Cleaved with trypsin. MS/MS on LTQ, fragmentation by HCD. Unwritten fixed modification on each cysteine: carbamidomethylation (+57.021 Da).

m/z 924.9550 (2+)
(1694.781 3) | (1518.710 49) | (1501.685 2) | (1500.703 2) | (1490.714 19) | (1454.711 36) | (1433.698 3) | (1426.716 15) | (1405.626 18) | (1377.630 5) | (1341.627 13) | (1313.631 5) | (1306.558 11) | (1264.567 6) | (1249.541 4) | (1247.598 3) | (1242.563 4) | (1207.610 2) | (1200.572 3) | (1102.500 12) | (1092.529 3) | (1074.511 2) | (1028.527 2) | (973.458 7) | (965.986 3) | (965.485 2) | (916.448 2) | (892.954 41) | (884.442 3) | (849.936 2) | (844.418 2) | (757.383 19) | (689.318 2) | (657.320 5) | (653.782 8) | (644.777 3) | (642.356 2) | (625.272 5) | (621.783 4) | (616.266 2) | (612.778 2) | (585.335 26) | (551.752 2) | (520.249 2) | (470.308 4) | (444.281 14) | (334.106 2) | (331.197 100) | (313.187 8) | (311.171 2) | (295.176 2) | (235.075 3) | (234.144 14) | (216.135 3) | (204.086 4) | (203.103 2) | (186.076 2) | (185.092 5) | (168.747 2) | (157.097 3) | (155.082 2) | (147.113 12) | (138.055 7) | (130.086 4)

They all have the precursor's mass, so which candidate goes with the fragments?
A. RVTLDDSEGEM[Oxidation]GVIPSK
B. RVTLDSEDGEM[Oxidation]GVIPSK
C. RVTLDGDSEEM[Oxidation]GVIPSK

Option C: RVTLDGDSEEM[Oxidation]GVIPSK. b and y ions matched to peaks: 17 for A, 17 for B and 20 for C.

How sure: 0.99
Assigned peaks:
y1	147.113
y2	234.144
y3	331.197
y4	444.281
y10	1092.529
y12	1264.567
b4	470.308
b5	585.335
b6	642.356
b7	757.383
b8	844.418
b9	973.458
b10	1102.500
b10++	551.752
b11	1249.541
b11++	625.272
b12	1306.558
b12++	653.782
b13	1405.626
b14	1518.710
y1-NH3	130.086
y2-H2O	216.135
y3-H2O	313.187
y10-CH4SO	1028.527
y10-H2O	1074.511
y12-CH4SO	1200.572
b11-H2O++	616.266
b12-CH4SO	1242.563
b12-H2O++	644.777
b13-CH4SO	1341.627
b14-CH4SO	1454.711
b14-H2O	1500.703
b14-NH3	1501.685
a13	1377.630
a14	1490.714
prec-CH4SO++	892.954
prec-NH3++	916.448
GV internal	157.097
PS internal	185.092
EM[Oxidation]G internal	334.106